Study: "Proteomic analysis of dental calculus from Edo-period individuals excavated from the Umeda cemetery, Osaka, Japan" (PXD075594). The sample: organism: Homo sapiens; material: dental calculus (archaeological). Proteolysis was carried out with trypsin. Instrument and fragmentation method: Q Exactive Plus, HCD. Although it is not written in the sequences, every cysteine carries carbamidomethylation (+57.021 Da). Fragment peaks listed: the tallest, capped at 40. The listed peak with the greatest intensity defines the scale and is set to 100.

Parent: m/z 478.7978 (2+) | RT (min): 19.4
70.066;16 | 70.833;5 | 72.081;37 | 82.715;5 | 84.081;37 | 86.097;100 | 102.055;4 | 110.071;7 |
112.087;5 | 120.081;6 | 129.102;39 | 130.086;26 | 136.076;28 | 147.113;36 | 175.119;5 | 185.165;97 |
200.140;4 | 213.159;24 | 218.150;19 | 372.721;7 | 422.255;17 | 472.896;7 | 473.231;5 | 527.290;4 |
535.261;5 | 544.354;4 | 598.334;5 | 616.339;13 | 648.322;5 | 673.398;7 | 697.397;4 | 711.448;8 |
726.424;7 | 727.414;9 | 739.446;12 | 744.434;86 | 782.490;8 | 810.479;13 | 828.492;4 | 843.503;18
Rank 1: LVAERAVAK, probability 99%
PTMs: none | Chemical formula: C42H77N13O12 | Monoisotopic mass: 955.5815 Da | Share of listed intensity explained: 84% | Bond coverage: 6 of 8 | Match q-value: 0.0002 | Measured neutral mass: 955.581 Da | Order not fixed by the main ion series: R5-V7
Interpreted peaks:
147.113  y1
218.150  y2
544.354  y5
673.398  y6
744.434  y7
372.721  y7²⁺
843.503  y8
422.255  y8²⁺
213.159  b2
739.446  b7
810.479  b8
129.102  y1-H2O
130.086  y1-NH3
200.140  y2-H2O
726.424  y7-H2O
727.414  y7-NH3
185.165  a2
711.448  a7
782.490  a8
72.081  imm. V
84.081  imm. K-NH3
86.097  imm. L/I
102.055  imm. E
112.087  imm. R-NH3